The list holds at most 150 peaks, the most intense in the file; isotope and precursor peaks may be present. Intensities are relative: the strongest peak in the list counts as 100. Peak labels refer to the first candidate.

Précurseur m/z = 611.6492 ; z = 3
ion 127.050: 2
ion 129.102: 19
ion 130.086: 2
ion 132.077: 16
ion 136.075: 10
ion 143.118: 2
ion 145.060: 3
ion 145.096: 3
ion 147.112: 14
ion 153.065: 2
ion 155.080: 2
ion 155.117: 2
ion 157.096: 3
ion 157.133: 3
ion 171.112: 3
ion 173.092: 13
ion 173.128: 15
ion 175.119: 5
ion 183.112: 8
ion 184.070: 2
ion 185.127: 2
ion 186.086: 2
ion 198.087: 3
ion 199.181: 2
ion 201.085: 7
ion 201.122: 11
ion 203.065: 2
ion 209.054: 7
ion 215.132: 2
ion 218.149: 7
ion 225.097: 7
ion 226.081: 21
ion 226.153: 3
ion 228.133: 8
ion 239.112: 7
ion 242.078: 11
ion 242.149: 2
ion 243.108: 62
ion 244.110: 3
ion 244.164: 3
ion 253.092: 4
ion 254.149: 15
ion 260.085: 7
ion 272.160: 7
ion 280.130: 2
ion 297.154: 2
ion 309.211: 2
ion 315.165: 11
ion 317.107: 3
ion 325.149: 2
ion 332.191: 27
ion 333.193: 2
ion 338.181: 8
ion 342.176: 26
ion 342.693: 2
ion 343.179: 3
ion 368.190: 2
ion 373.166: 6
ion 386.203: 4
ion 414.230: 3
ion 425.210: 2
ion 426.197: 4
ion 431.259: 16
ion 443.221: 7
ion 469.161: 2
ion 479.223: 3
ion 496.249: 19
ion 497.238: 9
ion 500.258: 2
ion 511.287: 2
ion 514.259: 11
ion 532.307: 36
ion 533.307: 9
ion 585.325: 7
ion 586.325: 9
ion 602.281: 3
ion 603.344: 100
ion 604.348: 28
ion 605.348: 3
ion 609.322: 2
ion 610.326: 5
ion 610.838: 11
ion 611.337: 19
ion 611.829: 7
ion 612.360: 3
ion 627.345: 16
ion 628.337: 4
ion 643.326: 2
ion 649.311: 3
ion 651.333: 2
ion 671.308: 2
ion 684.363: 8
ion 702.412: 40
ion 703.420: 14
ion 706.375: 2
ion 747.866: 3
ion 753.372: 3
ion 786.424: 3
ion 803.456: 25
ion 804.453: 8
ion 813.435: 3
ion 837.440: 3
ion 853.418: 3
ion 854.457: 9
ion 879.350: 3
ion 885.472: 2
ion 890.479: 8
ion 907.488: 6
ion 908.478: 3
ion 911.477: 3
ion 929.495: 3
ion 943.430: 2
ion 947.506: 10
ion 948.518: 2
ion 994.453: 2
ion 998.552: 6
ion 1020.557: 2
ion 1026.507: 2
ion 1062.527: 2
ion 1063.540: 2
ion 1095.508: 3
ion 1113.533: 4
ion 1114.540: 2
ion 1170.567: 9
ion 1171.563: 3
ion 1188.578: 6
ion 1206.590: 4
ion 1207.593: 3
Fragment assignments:
y1 +K 147.112
y2 +A 218.149
y3 +N 332.191
y4 +V 431.259
y5 +T 532.307
y6 +A 603.344
y7 +V 702.412
y8 +T 803.456
y9 +S 890.479
y10 +G 947.506
y11 +D 1062.527
y13 +GS 1206.590
b2 +NQ 243.108
b3 +V 342.176
b4 +T 443.221
b5 +A 514.259
b6 +L 627.345
b7 +G 684.363
b10 +SDG 943.430
y1-H2O 129.102
y1-NH3 130.086
y2-NH3 201.122
y3-NH3 315.165
y4-NH3 414.230
y6-H2O 585.325
y6-NH3 586.325
y8-NH3 786.424
y10-H2O 929.495
y13-H2O 1188.578
y14-H2O++ 651.333
b2-H2O 225.097
b2-NH3 226.081
b3-NH3 325.149
b4-H2O 425.210
b4-NH3 426.197
b5-H2O 496.249
b5-NH3 497.238
b6-H2O 609.322
b8-H2O 753.372
int GS-H2O 127.050
int LG-CO 143.118
int GS 145.060
int TA-CO 145.096
int TA-H2O 155.080
int AL-CO 157.133
int LG 171.112
int TA 173.092
int AL 185.127
int NA 186.086
int SD 203.065
int QV 228.133
int GSD-H2O 242.078
int ALG 242.149
int VTA-H2O 254.149
int GSD 260.085
int VTA 272.160
int GSDG 317.107
int LGSD 373.166
int ATVN 386.203
b2 M+1 244.110
y3 M+1 333.193
b3 M+1 343.179
y5 M+1 533.307
y6 M+1 604.348
y6 M+2 605.348
y7 M+1 703.420
y8 M+1 804.453
y11 M+1 1063.540
y13 M+1 1207.593
Candidate: NQVTALGSDGSTVATVNAK (prob. 99%)
Elemental formula: C75H129N23O30; Monoisotopic mass: 1831.9276 Da; Precursor error: -1.0 ppm; Explained intensity: 74%; Bond coverage: 17 of 18; Neutral mass: 1831.926 Da; Order not fixed by the main ion series: N1-Q2

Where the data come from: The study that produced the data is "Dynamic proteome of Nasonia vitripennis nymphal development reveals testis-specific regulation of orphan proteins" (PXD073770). The sample was sourced from Nasonia vitripennis. Digest: trypsin. Acquisition instrument: Q Exactive HF.